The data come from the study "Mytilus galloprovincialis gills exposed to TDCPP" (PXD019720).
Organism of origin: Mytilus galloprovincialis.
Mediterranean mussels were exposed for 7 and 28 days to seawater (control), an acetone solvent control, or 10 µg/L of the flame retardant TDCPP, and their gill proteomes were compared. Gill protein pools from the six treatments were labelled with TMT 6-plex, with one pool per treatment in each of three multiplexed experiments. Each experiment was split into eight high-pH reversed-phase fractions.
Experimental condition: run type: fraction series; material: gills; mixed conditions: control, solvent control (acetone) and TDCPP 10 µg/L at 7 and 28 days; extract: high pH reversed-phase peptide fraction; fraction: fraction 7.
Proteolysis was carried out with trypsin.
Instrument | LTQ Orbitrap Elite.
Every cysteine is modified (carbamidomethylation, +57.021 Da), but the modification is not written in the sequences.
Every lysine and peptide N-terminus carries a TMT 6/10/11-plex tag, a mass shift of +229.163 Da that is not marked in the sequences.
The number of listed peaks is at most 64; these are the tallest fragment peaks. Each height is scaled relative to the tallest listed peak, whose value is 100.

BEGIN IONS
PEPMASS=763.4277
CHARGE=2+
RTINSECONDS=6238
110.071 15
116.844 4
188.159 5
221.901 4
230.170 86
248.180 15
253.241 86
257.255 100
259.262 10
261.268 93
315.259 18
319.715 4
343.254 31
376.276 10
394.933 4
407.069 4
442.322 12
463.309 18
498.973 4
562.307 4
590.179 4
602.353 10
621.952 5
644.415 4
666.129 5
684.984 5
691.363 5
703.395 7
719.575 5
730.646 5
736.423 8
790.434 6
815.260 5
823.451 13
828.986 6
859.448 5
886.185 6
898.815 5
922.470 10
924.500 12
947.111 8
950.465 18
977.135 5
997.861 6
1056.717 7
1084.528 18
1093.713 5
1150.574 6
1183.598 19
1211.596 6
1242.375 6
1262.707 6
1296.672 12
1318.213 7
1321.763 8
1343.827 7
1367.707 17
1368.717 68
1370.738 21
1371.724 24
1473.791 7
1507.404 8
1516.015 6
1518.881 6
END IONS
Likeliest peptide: LVCTSCISK 0.99
Modified residues: only the fixed ones; Mass error: -0.1 ppm; Intensity explained: 32%; Bond coverage: 8 of 8; Precursor neutral mass: 1524.841 Da; Stretches of unproven order: none
Ions assigned:
* 230.17 = whole tag
* 315.26 = a1
* 343.25 = b1
* 376.28 = y1
* 442.32 = b2
* 463.31 = y2
* 602.35 = b3
* 703.40 = b4
* 736.42 = y4
* 790.43 = b5
* 823.45 = y5
* 922.47 = a6
* 924.50 = y6
* 950.47 = b6
* 1084.53 = y7
* 1150.57 = b8
* 1183.60 = y8